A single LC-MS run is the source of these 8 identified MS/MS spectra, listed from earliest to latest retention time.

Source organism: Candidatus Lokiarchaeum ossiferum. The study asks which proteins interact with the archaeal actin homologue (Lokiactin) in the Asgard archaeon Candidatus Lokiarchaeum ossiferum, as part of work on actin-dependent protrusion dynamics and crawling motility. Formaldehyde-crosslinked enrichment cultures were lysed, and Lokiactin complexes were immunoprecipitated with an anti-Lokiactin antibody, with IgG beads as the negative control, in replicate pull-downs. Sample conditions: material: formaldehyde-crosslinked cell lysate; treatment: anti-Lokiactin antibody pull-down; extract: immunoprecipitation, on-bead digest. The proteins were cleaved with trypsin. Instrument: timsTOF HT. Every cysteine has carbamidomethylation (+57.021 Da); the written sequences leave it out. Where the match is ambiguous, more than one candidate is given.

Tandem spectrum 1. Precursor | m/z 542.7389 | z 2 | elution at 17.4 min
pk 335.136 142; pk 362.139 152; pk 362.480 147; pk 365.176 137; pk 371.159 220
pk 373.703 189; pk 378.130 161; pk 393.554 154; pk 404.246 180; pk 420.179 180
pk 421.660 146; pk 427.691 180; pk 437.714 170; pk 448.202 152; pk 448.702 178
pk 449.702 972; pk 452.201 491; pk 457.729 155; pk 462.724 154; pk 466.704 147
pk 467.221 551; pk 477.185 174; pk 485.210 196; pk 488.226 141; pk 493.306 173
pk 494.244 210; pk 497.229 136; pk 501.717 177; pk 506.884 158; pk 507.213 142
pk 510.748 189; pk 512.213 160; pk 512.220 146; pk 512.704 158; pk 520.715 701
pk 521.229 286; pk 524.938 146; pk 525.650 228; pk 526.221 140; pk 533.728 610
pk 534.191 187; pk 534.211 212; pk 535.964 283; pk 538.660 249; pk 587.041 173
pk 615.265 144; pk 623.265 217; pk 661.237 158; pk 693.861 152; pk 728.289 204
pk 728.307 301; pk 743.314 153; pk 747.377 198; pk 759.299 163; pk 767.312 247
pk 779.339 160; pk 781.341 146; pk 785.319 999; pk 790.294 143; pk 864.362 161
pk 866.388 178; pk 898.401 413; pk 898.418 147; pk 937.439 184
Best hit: M[Oxidation]ASNQMQMK
Estimated probability: 85%
Alternatives: other 15%
Formula: C41H73N13O15S3; Theoretical neutral mass: 1083.4511 Da; Bonds covered: 3 of 8
Peak assignments:
pk 335.136 142 <n/a>; pk 362.139 152 <n/a>; pk 362.480 147 <n/a>; pk 365.176 137 <n/a>; pk 371.159 220 <n/a>
pk 373.703 189 <n/a>; pk 378.130 161 <n/a>; pk 393.554 154 <n/a>; pk 404.246 180 <n/a>; pk 420.179 180 <n/a>
pk 421.660 146 <n/a>; pk 427.691 180 <n/a>; pk 437.714 170 <n/a>; pk 448.202 152 <n/a>; pk 448.702 178 <n/a>
pk 449.702 972 <n/a>; pk 452.201 491 <n/a>; pk 457.729 155 <n/a>; pk 462.724 154 <n/a>; pk 466.704 147 <n/a>
pk 467.221 551 <n/a>; pk 477.185 174 <n/a>; pk 485.210 196 <n/a>; pk 488.226 141 <n/a>; pk 493.306 173 <n/a>
pk 494.244 210 <n/a>; pk 497.229 136 <n/a>; pk 501.717 177 <n/a>; pk 506.884 158 <n/a>; pk 507.213 142 <n/a>
pk 510.748 189 <n/a>; pk 512.213 160 <n/a>; pk 512.220 146 <n/a>; pk 512.704 158 <n/a>; pk 520.715 701 <n/a>
pk 521.229 286 <n/a>; pk 524.938 146 <n/a>; pk 525.650 228 <n/a>; pk 526.221 140 <n/a>; pk 533.728 610 <parent-H2O^2>
pk 534.191 187 <n/a>; pk 534.211 212 <parent-NH3^2>; pk 535.964 283 <n/a>; pk 538.660 249 <n/a>; pk 587.041 173 <n/a>
pk 615.265 144 <n/a>; pk 623.265 217 <n/a>; pk 661.237 158 <b6-H2O>; pk 693.861 152 <n/a>; pk 728.289 204 <n/a>
pk 728.307 301 <n/a>; pk 743.314 153 <b7-CH4SO>; pk 747.377 198 <n/a>; pk 759.299 163 <n/a>; pk 767.312 247 <n/a>
pk 779.339 160 <y6>; pk 781.341 146 <n/a>; pk 785.319 999 <n/a>; pk 790.294 143 <b7-NH3>; pk 864.362 161 <n/a>
pk 866.388 178 <y7>; pk 898.401 413 <n/a>; pk 898.418 147 <n/a>; pk 937.439 184 <y8>

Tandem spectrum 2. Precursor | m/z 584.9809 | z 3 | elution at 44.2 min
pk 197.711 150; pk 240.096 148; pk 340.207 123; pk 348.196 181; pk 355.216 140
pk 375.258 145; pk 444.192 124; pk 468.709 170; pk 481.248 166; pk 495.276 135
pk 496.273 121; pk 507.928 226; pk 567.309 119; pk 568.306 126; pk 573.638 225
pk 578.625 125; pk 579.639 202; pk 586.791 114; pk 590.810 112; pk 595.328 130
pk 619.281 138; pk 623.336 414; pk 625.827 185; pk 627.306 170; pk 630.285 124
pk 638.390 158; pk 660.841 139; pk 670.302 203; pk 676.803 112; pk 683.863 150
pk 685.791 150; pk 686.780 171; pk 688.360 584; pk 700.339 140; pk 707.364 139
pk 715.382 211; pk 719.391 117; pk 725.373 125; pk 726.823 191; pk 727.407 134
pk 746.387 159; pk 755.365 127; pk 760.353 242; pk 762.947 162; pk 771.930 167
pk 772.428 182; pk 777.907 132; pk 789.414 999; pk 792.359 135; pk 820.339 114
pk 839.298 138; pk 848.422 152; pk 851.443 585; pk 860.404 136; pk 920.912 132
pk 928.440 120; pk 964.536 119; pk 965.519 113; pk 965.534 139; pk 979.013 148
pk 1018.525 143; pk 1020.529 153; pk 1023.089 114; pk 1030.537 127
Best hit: FHPIQLDITNAEQVK
Estimated probability: 90%
Formula: C79H125N21O24; Theoretical neutral mass: 1751.9206 Da; Bonds covered: 6 of 14
Peak assignments:
pk 197.711 150 <n/a>; pk 240.096 148 <n/a>; pk 340.207 123 <n/a>; pk 348.196 181 <n/a>; pk 355.216 140 <n/a>
pk 375.258 145 <n/a>; pk 444.192 124 <n/a>; pk 468.709 170 <n/a>; pk 481.248 166 <n/a>; pk 495.276 135 <b4>
pk 496.273 121 <n/a>; pk 507.928 226 <n/a>; pk 567.309 119 <n/a>; pk 568.306 126 <n/a>; pk 573.638 225 <n/a>
pk 578.625 125 <n/a>; pk 579.639 202 <n/a>; pk 586.791 114 <n/a>; pk 590.810 112 <n/a>; pk 595.328 130 <n/a>
pk 619.281 138 <n/a>; pk 623.336 414 <b5>; pk 625.827 185 <b11^2>; pk 627.306 170 <n/a>; pk 630.285 124 <n/a>
pk 638.390 158 <n/a>; pk 660.841 139 <n/a>; pk 670.302 203 <n/a>; pk 676.803 112 <n/a>; pk 683.863 150 <n/a>
pk 685.791 150 <n/a>; pk 686.780 171 <n/a>; pk 688.360 584 <y6>; pk 700.339 140 <n/a>; pk 707.364 139 <n/a>
pk 715.382 211 <n/a>; pk 719.391 117 <b6-NH3>; pk 725.373 125 <n/a>; pk 726.823 191 <n/a>; pk 727.407 134 <n/a>
pk 746.387 159 <n/a>; pk 755.365 127 <n/a>; pk 760.353 242 <n/a>; pk 762.947 162 <n/a>; pk 771.930 167 <n/a>
pk 772.428 182 <n/a>; pk 777.907 132 <n/a>; pk 789.414 999 <y7>; pk 792.359 135 <n/a>; pk 820.339 114 <n/a>
pk 839.298 138 <n/a>; pk 848.422 152 <n/a>; pk 851.443 585 <b7>; pk 860.404 136 <n/a>; pk 920.912 132 <n/a>
pk 928.440 120 <n/a>; pk 964.536 119 <b8>; pk 965.519 113 <n/a>; pk 965.534 139 <b8 M+1>; pk 979.013 148 <n/a>
pk 1018.525 143 <n/a>; pk 1020.529 153 <n/a>; pk 1023.089 114 <n/a>; pk 1030.537 127 <n/a>

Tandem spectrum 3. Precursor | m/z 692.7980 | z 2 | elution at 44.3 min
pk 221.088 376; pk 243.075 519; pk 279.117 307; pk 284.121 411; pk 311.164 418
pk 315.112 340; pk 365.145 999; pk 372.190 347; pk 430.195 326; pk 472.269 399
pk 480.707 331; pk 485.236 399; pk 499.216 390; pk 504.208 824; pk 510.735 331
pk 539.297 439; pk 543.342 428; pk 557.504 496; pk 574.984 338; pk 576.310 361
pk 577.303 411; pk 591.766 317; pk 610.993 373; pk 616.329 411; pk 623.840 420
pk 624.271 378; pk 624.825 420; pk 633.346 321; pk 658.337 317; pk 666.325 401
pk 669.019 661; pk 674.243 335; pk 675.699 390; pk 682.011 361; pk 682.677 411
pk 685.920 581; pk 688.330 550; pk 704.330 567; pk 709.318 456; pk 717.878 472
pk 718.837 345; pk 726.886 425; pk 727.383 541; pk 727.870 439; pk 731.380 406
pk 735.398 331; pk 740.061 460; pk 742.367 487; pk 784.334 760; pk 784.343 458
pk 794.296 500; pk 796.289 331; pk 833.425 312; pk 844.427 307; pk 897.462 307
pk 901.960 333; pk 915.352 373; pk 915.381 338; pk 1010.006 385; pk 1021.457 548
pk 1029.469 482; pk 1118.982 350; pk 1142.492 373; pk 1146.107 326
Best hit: NAGNLMTDDMFR
Estimated probability: 90%
Formula: C56H89N17O20S2; Theoretical neutral mass: 1383.5911 Da; Bonds covered: 3 of 11
Peak assignments:
pk 221.088 376 <n/a>; pk 243.075 519 <n/a>; pk 279.117 307 <n/a>; pk 284.121 411 <n/a>; pk 311.164 418 <n/a>
pk 315.112 340 <n/a>; pk 365.145 999 <n/a>; pk 372.190 347 <n/a>; pk 430.195 326 <n/a>; pk 472.269 399 <n/a>
pk 480.707 331 <n/a>; pk 485.236 399 <n/a>; pk 499.216 390 <n/a>; pk 504.208 824 <n/a>; pk 510.735 331 <n/a>
pk 539.297 439 <n/a>; pk 543.342 428 <n/a>; pk 557.504 496 <n/a>; pk 574.984 338 <n/a>; pk 576.310 361 <n/a>
pk 577.303 411 <n/a>; pk 591.766 317 <n/a>; pk 610.993 373 <n/a>; pk 616.329 411 <n/a>; pk 623.840 420 <n/a>
pk 624.271 378 <n/a>; pk 624.825 420 <n/a>; pk 633.346 321 <n/a>; pk 658.337 317 <n/a>; pk 666.325 401 <n/a>
pk 669.019 661 <n/a>; pk 674.243 335 <n/a>; pk 675.699 390 <n/a>; pk 682.011 361 <n/a>; pk 682.677 411 <n/a>
pk 685.920 581 <n/a>; pk 688.330 550 <n/a>; pk 704.330 567 <n/a>; pk 709.318 456 <n/a>; pk 717.878 472 <n/a>
pk 718.837 345 <n/a>; pk 726.886 425 <n/a>; pk 727.383 541 <n/a>; pk 727.870 439 <n/a>; pk 731.380 406 <n/a>
pk 735.398 331 <n/a>; pk 740.061 460 <n/a>; pk 742.367 487 <n/a>; pk 784.334 760 <y6>; pk 784.343 458 <n/a>
pk 794.296 500 <n/a>; pk 796.289 331 <n/a>; pk 833.425 312 <n/a>; pk 844.427 307 <n/a>; pk 897.462 307 <n/a>
pk 901.960 333 <n/a>; pk 915.352 373 <b9-NH3>; pk 915.381 338 <y7>; pk 1010.006 385 <n/a>; pk 1021.457 548 <n/a>
pk 1029.469 482 <n/a>; pk 1118.982 350 <n/a>; pk 1142.492 373 <y9>; pk 1146.107 326 <n/a>

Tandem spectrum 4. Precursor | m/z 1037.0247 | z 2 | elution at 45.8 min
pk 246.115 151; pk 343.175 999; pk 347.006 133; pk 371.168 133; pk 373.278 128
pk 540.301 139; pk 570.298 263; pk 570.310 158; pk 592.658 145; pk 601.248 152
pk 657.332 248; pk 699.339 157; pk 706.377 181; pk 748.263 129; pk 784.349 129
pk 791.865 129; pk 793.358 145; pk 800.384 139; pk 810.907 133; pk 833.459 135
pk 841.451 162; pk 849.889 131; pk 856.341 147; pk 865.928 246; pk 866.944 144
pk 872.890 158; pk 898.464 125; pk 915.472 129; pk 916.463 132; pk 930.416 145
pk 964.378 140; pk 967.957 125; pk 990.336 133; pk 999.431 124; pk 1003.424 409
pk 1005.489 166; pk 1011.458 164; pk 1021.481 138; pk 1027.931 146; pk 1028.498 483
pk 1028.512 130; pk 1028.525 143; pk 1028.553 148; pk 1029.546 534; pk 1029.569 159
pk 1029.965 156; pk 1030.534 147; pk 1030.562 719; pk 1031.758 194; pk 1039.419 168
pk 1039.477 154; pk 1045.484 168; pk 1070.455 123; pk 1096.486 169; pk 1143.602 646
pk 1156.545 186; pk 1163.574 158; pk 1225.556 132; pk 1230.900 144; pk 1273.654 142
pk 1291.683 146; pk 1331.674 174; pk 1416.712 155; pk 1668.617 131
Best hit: GWVINSSGENPTDTNQILK
Estimated probability: 90%
Formula: C89H141N25O32; Theoretical neutral mass: 2072.0174 Da; Bonds covered: 7 of 18
Peak assignments:
pk 246.115 151 <n/a>; pk 343.175 999 <b3>; pk 347.006 133 <n/a>; pk 371.168 133 <n/a>; pk 373.278 128 <y3>
pk 540.301 139 <n/a>; pk 570.298 263 <b5>; pk 570.310 158 <n/a>; pk 592.658 145 <n/a>; pk 601.248 152 <n/a>
pk 657.332 248 <b6>; pk 699.339 157 <n/a>; pk 706.377 181 <n/a>; pk 748.263 129 <n/a>; pk 784.349 129 <b8-NH3>
pk 791.865 129 <n/a>; pk 793.358 145 <n/a>; pk 800.384 139 <y15-H2O^2>; pk 810.907 133 <n/a>; pk 833.459 135 <n/a>
pk 841.451 162 <n/a>; pk 849.889 131 <n/a>; pk 856.341 147 <n/a>; pk 865.928 246 <y16^2>; pk 866.944 144 <n/a>
pk 872.890 158 <n/a>; pk 898.464 125 <n/a>; pk 915.472 129 <y17^2>; pk 916.463 132 <n/a>; pk 930.416 145 <b9>
pk 964.378 140 <n/a>; pk 967.957 125 <n/a>; pk 990.336 133 <n/a>; pk 999.431 124 <n/a>; pk 1003.424 409 <n/a>
pk 1005.489 166 <n/a>; pk 1011.458 164 <n/a>; pk 1021.481 138 <n/a>; pk 1027.931 146 <n/a>; pk 1028.498 483 <parent-NH3^2>
pk 1028.512 130 <n/a>; pk 1028.525 143 <n/a>; pk 1028.553 148 <n/a>; pk 1029.546 534 <n/a>; pk 1029.569 159 <y9>
pk 1029.965 156 <n/a>; pk 1030.534 147 <n/a>; pk 1030.562 719 <n/a>; pk 1031.758 194 <n/a>; pk 1039.419 168 <n/a>
pk 1039.477 154 <n/a>; pk 1045.484 168 <n/a>; pk 1070.455 123 <n/a>; pk 1096.486 169 <n/a>; pk 1143.602 646 <y10>
pk 1156.545 186 <n/a>; pk 1163.574 158 <n/a>; pk 1225.556 132 <b12-NH3>; pk 1230.900 144 <n/a>; pk 1273.654 142 <n/a>
pk 1291.683 146 <n/a>; pk 1331.674 174 <n/a>; pk 1416.712 155 <y13>; pk 1668.617 131 <n/a>

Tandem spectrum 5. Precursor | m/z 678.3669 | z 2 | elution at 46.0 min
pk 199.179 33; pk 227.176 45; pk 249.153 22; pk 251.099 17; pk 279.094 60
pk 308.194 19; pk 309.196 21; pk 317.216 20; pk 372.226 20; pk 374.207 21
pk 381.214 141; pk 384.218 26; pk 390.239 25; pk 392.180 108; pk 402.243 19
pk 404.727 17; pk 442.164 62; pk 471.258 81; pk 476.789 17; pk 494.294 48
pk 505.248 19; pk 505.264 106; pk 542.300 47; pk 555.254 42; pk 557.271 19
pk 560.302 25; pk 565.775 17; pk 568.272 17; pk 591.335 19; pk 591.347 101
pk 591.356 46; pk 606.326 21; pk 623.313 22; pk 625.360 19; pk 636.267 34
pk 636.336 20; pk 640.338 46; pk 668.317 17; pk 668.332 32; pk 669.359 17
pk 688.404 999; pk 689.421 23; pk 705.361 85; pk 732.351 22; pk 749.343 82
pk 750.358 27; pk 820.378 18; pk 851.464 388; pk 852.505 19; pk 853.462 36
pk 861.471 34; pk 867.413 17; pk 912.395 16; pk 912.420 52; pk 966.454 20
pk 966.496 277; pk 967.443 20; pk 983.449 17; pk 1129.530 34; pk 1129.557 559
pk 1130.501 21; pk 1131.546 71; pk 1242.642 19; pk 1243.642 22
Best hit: LIYDYPPIYAK
Estimated probability: 99%
Formula: C68H98N12O17; Theoretical neutral mass: 1354.7173 Da; Bonds covered: 8 of 10
Peak assignments:
pk 199.179 33 <a2>; pk 227.176 45 <b2>; pk 249.153 22 <n/a>; pk 251.099 17 <n/a>; pk 279.094 60 <n/a>
pk 308.194 19 <n/a>; pk 309.196 21 <n/a>; pk 317.216 20 <n/a>; pk 372.226 20 <b3-H2O>; pk 374.207 21 <internal PIY>
pk 381.214 141 <y3>; pk 384.218 26 <n/a>; pk 390.239 25 <b3>; pk 392.180 108 <internal IYD>; pk 402.243 19 <n/a>
pk 404.727 17 <n/a>; pk 442.164 62 <internal YDY>; pk 471.258 81 <internal YPPI>; pk 476.789 17 <n/a>; pk 494.294 48 <y4>
pk 505.248 19 <n/a>; pk 505.264 106 <b4>; pk 542.300 47 <internal PPIYA>; pk 555.254 42 <n/a>; pk 557.271 19 <n/a>
pk 560.302 25 <n/a>; pk 565.775 17 <n/a>; pk 568.272 17 <n/a>; pk 591.335 19 <n/a>; pk 591.347 101 <y5>
pk 591.356 46 <n/a>; pk 606.326 21 <n/a>; pk 623.313 22 <n/a>; pk 625.360 19 <n/a>; pk 636.267 34 <n/a>
pk 636.336 20 <n/a>; pk 640.338 46 <a5>; pk 668.317 17 <n/a>; pk 668.332 32 <b5>; pk 669.359 17 <parent-H2O^2>
pk 688.404 999 <y6>; pk 689.421 23 <n/a>; pk 705.361 85 <n/a>; pk 732.351 22 <n/a>; pk 749.343 82 <n/a>
pk 750.358 27 <n/a>; pk 820.378 18 <n/a>; pk 851.464 388 <y7>; pk 852.505 19 <n/a>; pk 853.462 36 <n/a>
pk 861.471 34 <n/a>; pk 867.413 17 <n/a>; pk 912.395 16 <n/a>; pk 912.420 52 <n/a>; pk 966.454 20 <n/a>
pk 966.496 277 <y8>; pk 967.443 20 <n/a>; pk 983.449 17 <n/a>; pk 1129.530 34 <n/a>; pk 1129.557 559 <y9>
pk 1130.501 21 <n/a>; pk 1131.546 71 <n/a>; pk 1242.642 19 <y10>; pk 1243.642 22 <y10 M+1>

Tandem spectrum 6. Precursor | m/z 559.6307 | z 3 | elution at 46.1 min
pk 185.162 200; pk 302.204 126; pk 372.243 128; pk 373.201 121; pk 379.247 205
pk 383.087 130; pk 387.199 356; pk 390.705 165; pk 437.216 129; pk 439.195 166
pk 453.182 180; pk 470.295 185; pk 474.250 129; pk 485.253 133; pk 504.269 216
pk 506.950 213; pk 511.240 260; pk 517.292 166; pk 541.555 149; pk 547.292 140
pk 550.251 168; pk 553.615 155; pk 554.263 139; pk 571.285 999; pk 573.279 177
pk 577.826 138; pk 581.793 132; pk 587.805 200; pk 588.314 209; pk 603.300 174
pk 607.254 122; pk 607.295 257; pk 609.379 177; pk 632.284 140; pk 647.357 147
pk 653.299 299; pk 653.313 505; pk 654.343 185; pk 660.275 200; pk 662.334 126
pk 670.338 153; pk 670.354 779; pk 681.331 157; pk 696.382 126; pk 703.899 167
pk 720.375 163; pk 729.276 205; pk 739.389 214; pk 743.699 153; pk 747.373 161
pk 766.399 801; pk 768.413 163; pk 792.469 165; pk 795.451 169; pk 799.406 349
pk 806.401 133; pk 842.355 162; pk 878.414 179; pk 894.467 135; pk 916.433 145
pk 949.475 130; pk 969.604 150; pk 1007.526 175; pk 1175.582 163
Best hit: MHVDVALIQVSPPDR
Estimated probability: 90%
Formula: C73H121N21O22S; Theoretical neutral mass: 1675.8716 Da; Bonds covered: 5 of 14
Peak assignments:
pk 185.162 200 <n/a>; pk 302.204 126 <n/a>; pk 372.243 128 <n/a>; pk 373.201 121 <n/a>; pk 379.247 205 <n/a>
pk 383.087 130 <n/a>; pk 387.199 356 <y3>; pk 390.705 165 <y7-H2O^2>; pk 437.216 129 <n/a>; pk 439.195 166 <n/a>
pk 453.182 180 <n/a>; pk 470.295 185 <n/a>; pk 474.250 129 <n/a>; pk 485.253 133 <n/a>; pk 504.269 216 <b9^2>
pk 506.950 213 <n/a>; pk 511.240 260 <n/a>; pk 517.292 166 <n/a>; pk 541.555 149 <n/a>; pk 547.292 140 <n/a>
pk 550.251 168 <n/a>; pk 553.615 155 <n/a>; pk 554.263 139 <y5-NH3>; pk 571.285 999 <y5>; pk 573.279 177 <n/a>
pk 577.826 138 <n/a>; pk 581.793 132 <n/a>; pk 587.805 200 <n/a>; pk 588.314 209 <b11-H2O^2>; pk 603.300 174 <n/a>
pk 607.254 122 <n/a>; pk 607.295 257 <n/a>; pk 609.379 177 <n/a>; pk 632.284 140 <n/a>; pk 647.357 147 <n/a>
pk 653.299 299 <n/a>; pk 653.313 505 <b6>; pk 654.343 185 <n/a>; pk 660.275 200 <n/a>; pk 662.334 126 <n/a>
pk 670.338 153 <n/a>; pk 670.354 779 <y6>; pk 681.331 157 <n/a>; pk 696.382 126 <y13-NH3^2>; pk 703.899 167 <n/a>
pk 720.375 163 <n/a>; pk 729.276 205 <n/a>; pk 739.389 214 <n/a>; pk 743.699 153 <n/a>; pk 747.373 161 <n/a>
pk 766.399 801 <b7>; pk 768.413 163 <n/a>; pk 792.469 165 <n/a>; pk 795.451 169 <n/a>; pk 799.406 349 <n/a>
pk 806.401 133 <n/a>; pk 842.355 162 <n/a>; pk 878.414 179 <n/a>; pk 894.467 135 <y8-NH3>; pk 916.433 145 <n/a>
pk 949.475 130 <n/a>; pk 969.604 150 <n/a>; pk 1007.526 175 <b9>; pk 1175.582 163 <n/a>

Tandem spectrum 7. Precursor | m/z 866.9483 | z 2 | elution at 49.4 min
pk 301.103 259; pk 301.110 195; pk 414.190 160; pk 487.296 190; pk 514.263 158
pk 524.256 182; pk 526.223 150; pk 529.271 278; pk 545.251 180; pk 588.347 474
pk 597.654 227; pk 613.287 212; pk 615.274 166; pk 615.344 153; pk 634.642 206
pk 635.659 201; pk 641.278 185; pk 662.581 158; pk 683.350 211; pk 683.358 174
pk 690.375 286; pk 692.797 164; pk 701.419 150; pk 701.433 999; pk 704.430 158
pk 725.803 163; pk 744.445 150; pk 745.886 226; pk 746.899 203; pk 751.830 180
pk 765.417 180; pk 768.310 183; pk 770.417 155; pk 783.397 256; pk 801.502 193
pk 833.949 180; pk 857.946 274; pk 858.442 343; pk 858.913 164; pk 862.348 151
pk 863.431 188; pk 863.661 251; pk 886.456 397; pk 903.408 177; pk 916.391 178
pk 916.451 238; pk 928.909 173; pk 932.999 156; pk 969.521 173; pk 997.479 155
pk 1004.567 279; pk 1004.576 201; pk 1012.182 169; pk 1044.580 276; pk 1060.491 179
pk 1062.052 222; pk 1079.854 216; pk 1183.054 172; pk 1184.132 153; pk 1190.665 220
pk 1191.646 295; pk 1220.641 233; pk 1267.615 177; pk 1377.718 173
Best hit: EINGEGEGFVLTLQAR
Estimated probability: 90%
Formula: C75H121N21O26; Theoretical neutral mass: 1731.8792 Da; Bonds covered: 6 of 15
Peak assignments:
pk 301.103 259 <n/a>; pk 301.110 195 <n/a>; pk 414.190 160 <n/a>; pk 487.296 190 <y4>; pk 514.263 158 <n/a>
pk 524.256 182 <n/a>; pk 526.223 150 <b5-NH3>; pk 529.271 278 <n/a>; pk 545.251 180 <n/a>; pk 588.347 474 <y5>
pk 597.654 227 <n/a>; pk 613.287 212 <n/a>; pk 615.274 166 <n/a>; pk 615.344 153 <n/a>; pk 634.642 206 <n/a>
pk 635.659 201 <n/a>; pk 641.278 185 <n/a>; pk 662.581 158 <n/a>; pk 683.350 211 <n/a>; pk 683.358 174 <n/a>
pk 690.375 286 <n/a>; pk 692.797 164 <n/a>; pk 701.419 150 <n/a>; pk 701.433 999 <y6>; pk 704.430 158 <n/a>
pk 725.803 163 <n/a>; pk 744.445 150 <n/a>; pk 745.886 226 <y14^2>; pk 746.899 203 <n/a>; pk 751.830 180 <n/a>
pk 765.417 180 <n/a>; pk 768.310 183 <b8-H2O>; pk 770.417 155 <n/a>; pk 783.397 256 <n/a>; pk 801.502 193 <n/a>
pk 833.949 180 <n/a>; pk 857.946 274 <parent-H2O^2>; pk 858.442 343 <parent-NH3^2>; pk 858.913 164 <n/a>; pk 862.348 151 <n/a>
pk 863.431 188 <n/a>; pk 863.661 251 <n/a>; pk 886.456 397 <n/a>; pk 903.408 177 <n/a>; pk 916.391 178 <n/a>
pk 916.451 238 <n/a>; pk 928.909 173 <n/a>; pk 932.999 156 <n/a>; pk 969.521 173 <n/a>; pk 997.479 155 <n/a>
pk 1004.567 279 <n/a>; pk 1004.576 201 <y9>; pk 1012.182 169 <n/a>; pk 1044.580 276 <n/a>; pk 1060.491 179 <n/a>
pk 1062.052 222 <n/a>; pk 1079.854 216 <n/a>; pk 1183.054 172 <n/a>; pk 1184.132 153 <n/a>; pk 1190.665 220 <y11>
pk 1191.646 295 <n/a>; pk 1220.641 233 <n/a>; pk 1267.615 177 <n/a>; pk 1377.718 173 <n/a>

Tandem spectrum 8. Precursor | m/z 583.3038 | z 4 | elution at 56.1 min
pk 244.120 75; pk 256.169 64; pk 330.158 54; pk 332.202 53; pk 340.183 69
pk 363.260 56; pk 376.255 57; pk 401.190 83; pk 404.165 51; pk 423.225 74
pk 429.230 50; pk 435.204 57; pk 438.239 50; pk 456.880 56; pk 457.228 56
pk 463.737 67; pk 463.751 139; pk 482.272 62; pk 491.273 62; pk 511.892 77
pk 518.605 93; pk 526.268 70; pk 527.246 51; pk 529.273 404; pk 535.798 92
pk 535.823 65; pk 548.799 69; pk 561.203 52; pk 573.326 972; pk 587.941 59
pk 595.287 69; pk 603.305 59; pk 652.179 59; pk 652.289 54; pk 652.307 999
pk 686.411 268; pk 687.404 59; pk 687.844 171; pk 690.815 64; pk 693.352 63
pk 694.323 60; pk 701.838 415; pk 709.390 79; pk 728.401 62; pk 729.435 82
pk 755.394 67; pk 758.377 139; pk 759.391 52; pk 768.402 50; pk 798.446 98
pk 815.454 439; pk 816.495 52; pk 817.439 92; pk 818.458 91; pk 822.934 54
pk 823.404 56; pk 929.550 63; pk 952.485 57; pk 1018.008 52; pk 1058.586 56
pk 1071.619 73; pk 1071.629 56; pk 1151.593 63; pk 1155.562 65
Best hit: HDHRLPIGMMDVIEIPEISK
Estimated probability: 90%
Formula: C102H168N28O30S2; Theoretical neutral mass: 2329.1923 Da; Bonds covered: 7 of 19
Peak assignments:
pk 244.120 75 <n/a>; pk 256.169 64 <n/a>; pk 330.158 54 <n/a>; pk 332.202 53 <n/a>; pk 340.183 69 <n/a>
pk 363.260 56 <n/a>; pk 376.255 57 <n/a>; pk 401.190 83 <n/a>; pk 404.165 51 <n/a>; pk 423.225 74 <n/a>
pk 429.230 50 <n/a>; pk 435.204 57 <b11^3>; pk 438.239 50 <n/a>; pk 456.880 56 <n/a>; pk 457.228 56 <internal DVIE>
pk 463.737 67 <n/a>; pk 463.751 139 <b8^2>; pk 482.272 62 <n/a>; pk 491.273 62 <n/a>; pk 511.892 77 <n/a>
pk 518.605 93 <n/a>; pk 526.268 70 <n/a>; pk 527.246 51 <n/a>; pk 529.273 404 <b9^2>; pk 535.798 92 <n/a>
pk 535.823 65 <n/a>; pk 548.799 69 <n/a>; pk 561.203 52 <n/a>; pk 573.326 972 <y5>; pk 587.941 59 <n/a>
pk 595.287 69 <n/a>; pk 603.305 59 <n/a>; pk 652.179 59 <n/a>; pk 652.289 54 <n/a>; pk 652.307 999 <b11^2>
pk 686.411 268 <y6>; pk 687.404 59 <n/a>; pk 687.844 171 <n/a>; pk 690.815 64 <n/a>; pk 693.352 63 <n/a>
pk 694.323 60 <n/a>; pk 701.838 415 <b12^2>; pk 709.390 79 <n/a>; pk 728.401 62 <n/a>; pk 729.435 82 <n/a>
pk 755.394 67 <n/a>; pk 758.377 139 <b13^2>; pk 759.391 52 <n/a>; pk 768.402 50 <n/a>; pk 798.446 98 <n/a>
pk 815.454 439 <y7>; pk 816.495 52 <n/a>; pk 817.439 92 <n/a>; pk 818.458 91 <n/a>; pk 822.934 54 <n/a>
pk 823.404 56 <n/a>; pk 929.550 63 <n/a>; pk 952.485 57 <n/a>; pk 1018.008 52 <n/a>; pk 1058.586 56 <n/a>
pk 1071.619 73 <n/a>; pk 1071.629 56 <n/a>; pk 1151.593 63 <n/a>; pk 1155.562 65 <n/a>